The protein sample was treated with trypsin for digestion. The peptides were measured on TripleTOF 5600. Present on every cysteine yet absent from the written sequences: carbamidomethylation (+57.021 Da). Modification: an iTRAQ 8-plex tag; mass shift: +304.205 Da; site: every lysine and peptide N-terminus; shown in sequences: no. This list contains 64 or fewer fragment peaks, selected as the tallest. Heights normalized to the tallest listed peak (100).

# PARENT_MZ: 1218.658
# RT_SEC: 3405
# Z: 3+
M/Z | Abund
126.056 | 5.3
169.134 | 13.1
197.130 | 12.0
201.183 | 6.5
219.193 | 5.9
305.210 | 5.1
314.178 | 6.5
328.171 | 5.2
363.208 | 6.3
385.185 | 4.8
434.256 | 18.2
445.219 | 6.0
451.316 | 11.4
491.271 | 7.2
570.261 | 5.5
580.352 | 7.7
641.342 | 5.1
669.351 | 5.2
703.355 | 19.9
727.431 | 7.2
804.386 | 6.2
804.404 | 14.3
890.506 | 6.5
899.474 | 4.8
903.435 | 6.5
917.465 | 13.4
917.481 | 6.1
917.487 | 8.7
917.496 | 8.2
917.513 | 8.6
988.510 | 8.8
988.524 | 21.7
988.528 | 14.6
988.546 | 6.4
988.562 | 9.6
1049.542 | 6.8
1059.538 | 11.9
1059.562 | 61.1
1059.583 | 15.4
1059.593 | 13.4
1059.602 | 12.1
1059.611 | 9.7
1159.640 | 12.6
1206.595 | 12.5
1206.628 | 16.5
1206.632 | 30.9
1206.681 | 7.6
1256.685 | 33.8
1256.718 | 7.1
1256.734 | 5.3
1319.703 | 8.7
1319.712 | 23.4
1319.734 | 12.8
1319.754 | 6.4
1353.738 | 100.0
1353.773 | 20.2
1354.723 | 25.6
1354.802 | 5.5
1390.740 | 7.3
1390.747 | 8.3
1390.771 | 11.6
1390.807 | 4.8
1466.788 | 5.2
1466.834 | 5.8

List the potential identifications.
1) EGPDTIAAFIAEPVMGAGGVIPPPATYFEK: 99%

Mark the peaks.
internal-PV-CO 169.134 | internal-PV 197.130 | internal-PVM 328.171 | b1 434.256 | y1 451.316 | b2 491.271 | y2 580.352 | b4 703.355 | y3 727.431 | b5 804.404 | b6-H2O 899.474 | b6 917.487 | b7 988.524 | b8 1059.562 | y7 1159.640 | b9 1206.632 | y8 1256.685 | b10 1319.712 | y9 1353.738 | b11 1390.747 | y10 1466.834

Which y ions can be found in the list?
y1, y2, y3, y7, y8, y9 and y10.

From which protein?
Uncharacterized protein (Ahy_B03g067675, A0A445A7Q0), residues 337 to 366; the same sequence is also encoded elsewhere (other genes: 1).

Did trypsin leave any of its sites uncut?
Zero.